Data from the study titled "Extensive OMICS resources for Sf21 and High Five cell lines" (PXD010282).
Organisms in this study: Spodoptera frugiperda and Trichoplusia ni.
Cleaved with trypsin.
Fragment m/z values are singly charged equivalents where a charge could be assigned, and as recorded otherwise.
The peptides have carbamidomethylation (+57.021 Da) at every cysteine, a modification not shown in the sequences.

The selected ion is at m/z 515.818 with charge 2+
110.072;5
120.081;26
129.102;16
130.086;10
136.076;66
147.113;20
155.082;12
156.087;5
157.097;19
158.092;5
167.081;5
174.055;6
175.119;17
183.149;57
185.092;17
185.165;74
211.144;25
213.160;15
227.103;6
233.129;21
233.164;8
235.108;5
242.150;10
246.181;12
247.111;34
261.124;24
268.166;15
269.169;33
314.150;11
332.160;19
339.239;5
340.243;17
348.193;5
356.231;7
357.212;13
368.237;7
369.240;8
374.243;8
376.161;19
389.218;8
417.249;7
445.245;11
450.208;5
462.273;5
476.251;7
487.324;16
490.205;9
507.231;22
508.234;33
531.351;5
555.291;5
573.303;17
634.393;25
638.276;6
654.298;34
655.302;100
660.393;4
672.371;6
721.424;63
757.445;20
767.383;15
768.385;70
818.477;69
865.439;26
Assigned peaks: 147.11 is y1 +K; 246.18 is y2 +V; 374.24 is y3 +Q; 487.32 is y4 +L; 634.39 is y5 +F; 721.42 is y6 +S; 818.48 is y7 +P; 213.16 is b2 +LV; 129.10 is y1-18; 130.09 is y1-17; 356.23 is y3-18; 357.21 is y3-17; 185.17 is a2; 314.15 is internal PSF-18; 332.16 is internal PSF; 348.19 is internal SFL; 389.22 is internal FLQ; 445.25 is internal PSFL; 476.25 is internal SFLQ; 573.30 is internal PSFLQ; 672.37 is internal PSFLQV; 120.08 is F immonium
Putative peptide: LVPSFLQVK 99%
PTMs: none
Matched intensity: 36%